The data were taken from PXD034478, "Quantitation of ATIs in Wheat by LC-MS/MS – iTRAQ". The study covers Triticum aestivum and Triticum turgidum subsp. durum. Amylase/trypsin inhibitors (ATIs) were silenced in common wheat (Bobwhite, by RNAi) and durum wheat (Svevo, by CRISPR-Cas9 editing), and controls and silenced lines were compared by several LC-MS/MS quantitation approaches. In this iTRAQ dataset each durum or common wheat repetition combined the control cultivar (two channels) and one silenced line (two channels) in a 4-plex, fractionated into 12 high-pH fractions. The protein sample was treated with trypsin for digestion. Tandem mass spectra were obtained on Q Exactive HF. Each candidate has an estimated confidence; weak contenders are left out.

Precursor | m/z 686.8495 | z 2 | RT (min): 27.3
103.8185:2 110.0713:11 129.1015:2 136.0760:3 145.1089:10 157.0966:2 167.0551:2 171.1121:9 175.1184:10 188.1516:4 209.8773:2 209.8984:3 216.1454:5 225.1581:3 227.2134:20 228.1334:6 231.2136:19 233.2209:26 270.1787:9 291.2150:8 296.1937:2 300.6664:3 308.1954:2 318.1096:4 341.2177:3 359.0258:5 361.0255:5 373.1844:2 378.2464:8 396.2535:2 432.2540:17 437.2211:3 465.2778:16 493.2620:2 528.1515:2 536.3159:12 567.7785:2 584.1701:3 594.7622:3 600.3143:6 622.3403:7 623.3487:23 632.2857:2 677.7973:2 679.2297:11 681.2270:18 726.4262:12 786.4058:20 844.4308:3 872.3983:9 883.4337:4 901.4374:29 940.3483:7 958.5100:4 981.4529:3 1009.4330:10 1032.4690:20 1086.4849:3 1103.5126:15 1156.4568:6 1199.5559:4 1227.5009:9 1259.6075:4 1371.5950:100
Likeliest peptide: IGVAMDYSASSK[iTRAQ4plex]
Est. probability: 99%
Also possible: none in contention
Modified residues: an iTRAQ 4-plex tag on K12 | Theoretical neutral mass: 1371.6826 Da | Bonds covered: 11 of 11 | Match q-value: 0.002 | Observed mass: 1371.684 Da | Stretches of unproven order: none
Assigned peaks:
m/z 136.0760: immonium Y
m/z 145.1089: cleaved tag
m/z 171.1121: b2+
m/z 228.1334: GVA internal
m/z 270.1787: b3+
m/z 291.2150: y1+
m/z 318.1096: AMD internal
m/z 341.2177: b4+
m/z 378.2464: y2+
m/z 465.2778: y3+
m/z 536.3159: y4+
m/z 623.3487: y5+
m/z 786.4058: y6+
m/z 883.4337: y7-H2O+
m/z 901.4374: y7+
m/z 1032.4690: y8+
m/z 1086.4849: y9-NH3+
m/z 1103.5126: y9+
m/z 1259.6075: y11+